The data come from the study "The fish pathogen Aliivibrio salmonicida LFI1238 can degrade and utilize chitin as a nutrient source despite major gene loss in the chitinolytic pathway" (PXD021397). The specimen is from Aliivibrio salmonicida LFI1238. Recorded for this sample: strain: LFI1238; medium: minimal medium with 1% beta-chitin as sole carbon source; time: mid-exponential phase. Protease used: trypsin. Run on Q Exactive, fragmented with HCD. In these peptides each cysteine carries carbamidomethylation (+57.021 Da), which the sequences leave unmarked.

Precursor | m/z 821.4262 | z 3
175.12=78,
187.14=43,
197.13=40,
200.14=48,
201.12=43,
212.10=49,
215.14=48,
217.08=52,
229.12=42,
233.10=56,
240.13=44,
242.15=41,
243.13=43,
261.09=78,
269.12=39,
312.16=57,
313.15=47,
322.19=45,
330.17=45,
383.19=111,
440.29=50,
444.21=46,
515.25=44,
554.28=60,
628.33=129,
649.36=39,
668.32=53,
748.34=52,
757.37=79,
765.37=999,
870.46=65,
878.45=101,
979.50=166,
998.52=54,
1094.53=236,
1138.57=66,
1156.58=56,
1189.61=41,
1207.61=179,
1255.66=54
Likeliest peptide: AKEDAIELQGTVLDTLPNTMFR
Assignment confidence: 0.99
PTMs: none; Monoisotopic mass: 2461.2523 Da; Precursor mass error: +1.8 ppm; Share of listed intensity explained: 93%; Bond coverage: 17 of 21; From protein: Translation initiation factor IF-1 (infA, B6EIX5); Location: 2-23; Taxon: Aliivibrio salmonicida
Annotation: y1 = 175.12, int. TL-CO = 187.14, int. TL-H2O = 197.13, b2 = 200.14, int. TV = 201.12, int. PN = 212.10, int. TL = 215.14, int. DT = 217.08, int. LD = 229.12, int. TM = 233.10, int. LQ = 242.15, int. IE = 243.13, b3-NH3 = 312.16, int. PNT = 313.15, y2 = 322.19, int. LDT = 330.17, y6²⁺ = 383.19, b4 = 444.21, b5 = 515.25, y4 = 554.28, b6 = 628.33, y5 = 668.32, y6-NH3 = 748.34, b7 = 757.37, y6 = 765.37, b8 = 870.46, y7 = 878.45, y8 = 979.50, b9 = 998.52, y9 = 1094.53, b11-H2O = 1138.57, b11 = 1156.58, y10-H2O = 1189.61, y10 = 1207.61, b12 = 1255.66